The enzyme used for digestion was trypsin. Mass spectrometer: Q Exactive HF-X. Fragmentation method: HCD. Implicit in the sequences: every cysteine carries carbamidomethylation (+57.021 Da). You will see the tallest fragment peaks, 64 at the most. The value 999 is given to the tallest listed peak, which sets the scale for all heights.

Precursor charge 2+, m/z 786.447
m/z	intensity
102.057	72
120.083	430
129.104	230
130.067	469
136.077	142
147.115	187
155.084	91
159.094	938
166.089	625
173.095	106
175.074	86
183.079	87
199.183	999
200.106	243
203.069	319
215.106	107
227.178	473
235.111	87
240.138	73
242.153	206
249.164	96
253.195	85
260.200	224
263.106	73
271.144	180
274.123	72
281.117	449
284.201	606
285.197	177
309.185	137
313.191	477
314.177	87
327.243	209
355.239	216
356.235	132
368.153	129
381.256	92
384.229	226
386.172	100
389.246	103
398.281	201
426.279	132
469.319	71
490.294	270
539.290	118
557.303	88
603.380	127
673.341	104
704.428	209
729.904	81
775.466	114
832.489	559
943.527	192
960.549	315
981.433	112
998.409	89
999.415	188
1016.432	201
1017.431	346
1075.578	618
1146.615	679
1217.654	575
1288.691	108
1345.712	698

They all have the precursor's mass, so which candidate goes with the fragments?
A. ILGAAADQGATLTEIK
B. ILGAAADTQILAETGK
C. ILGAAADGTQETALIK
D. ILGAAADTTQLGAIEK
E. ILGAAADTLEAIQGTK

ILGAAADQGATLTEIK, labeled A.

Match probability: 99%
Annotation: 199.183: a2, 1345.712: y14, 1146.615: y11, 1075.578: y10, 284.201: b3, 1217.654: y12, 832.489: y8, 313.191: internal-LGAA, 227.178: b2, 960.549: y9, 490.294: y4, 200.106: internal-GAA, 129.104: y1-H2O, 260.200: y2, 355.239: b4, 327.243: a4, 704.428: y6, 242.153: internal-LGA, 398.281: a5, 943.527: y9-NH3, 147.115: y1, 271.144: internal-GAAA, 426.279: b5, 603.380: y5, 775.466: y7, 1288.691: y13, 173.095: internal-AT, 389.246: y3, 386.172: internal-AADQ, 155.084: internal-AT-H2O, 729.904: y15(2+), 102.057: immonium E